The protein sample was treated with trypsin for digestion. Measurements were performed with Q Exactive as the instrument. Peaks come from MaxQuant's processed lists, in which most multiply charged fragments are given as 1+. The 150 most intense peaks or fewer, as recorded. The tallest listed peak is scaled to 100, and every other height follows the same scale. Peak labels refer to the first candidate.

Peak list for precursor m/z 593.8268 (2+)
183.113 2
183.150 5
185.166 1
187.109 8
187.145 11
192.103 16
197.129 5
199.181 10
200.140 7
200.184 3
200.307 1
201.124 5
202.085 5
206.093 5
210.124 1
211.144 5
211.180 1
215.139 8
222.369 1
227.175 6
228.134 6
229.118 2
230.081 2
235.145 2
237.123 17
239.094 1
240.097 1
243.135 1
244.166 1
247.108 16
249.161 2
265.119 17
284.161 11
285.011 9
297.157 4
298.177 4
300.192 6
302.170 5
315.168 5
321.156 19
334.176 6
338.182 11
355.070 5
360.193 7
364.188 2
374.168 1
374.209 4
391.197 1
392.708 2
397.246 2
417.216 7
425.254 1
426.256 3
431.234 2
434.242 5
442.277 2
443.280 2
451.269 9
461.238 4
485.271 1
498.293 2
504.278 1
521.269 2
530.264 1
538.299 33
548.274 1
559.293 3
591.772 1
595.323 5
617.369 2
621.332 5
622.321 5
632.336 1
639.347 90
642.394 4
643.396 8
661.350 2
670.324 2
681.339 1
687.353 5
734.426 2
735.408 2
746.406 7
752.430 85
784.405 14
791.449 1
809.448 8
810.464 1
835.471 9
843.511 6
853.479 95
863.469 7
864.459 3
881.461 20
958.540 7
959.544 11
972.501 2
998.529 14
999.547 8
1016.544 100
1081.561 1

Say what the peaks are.
338.182 y2, 451.269 y3, 538.299 y4, 639.347 y5, 752.430 y6, 853.479 y7, 1016.544 y8, 334.176 b3, 321.156 y2-NH3, 434.242 y3-NH3, 521.269 y4-NH3, 621.332 y5-H2O, 622.321 y5-NH3, 734.426 y6-H2O, 735.408 y6-NH3, 835.471 y7-H2O, 998.529 y8-H2O, 417.216 b4-H2O, 183.113 internal SL-H2O, 187.145 internal TL-CO, 197.129 internal TL-H2O, 201.124 internal SL, 215.139 internal TL, 237.123 internal YT-CO, 247.108 internal YT-H2O, 265.119 internal YT, 284.161 internal LTS-H2O, 302.170 internal LTS, 364.188 internal VYT

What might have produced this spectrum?
AVYTLTSLYR
Estimated probability: 99%

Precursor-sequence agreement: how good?
Compared with the calculated m/z (593.8270), the error amounts to -0.3 ppm.

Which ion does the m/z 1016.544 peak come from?
Peak at m/z 1016.544, assigned y8: the last 8 residues (YTLTSLYR), charge 1+.

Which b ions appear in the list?
b3.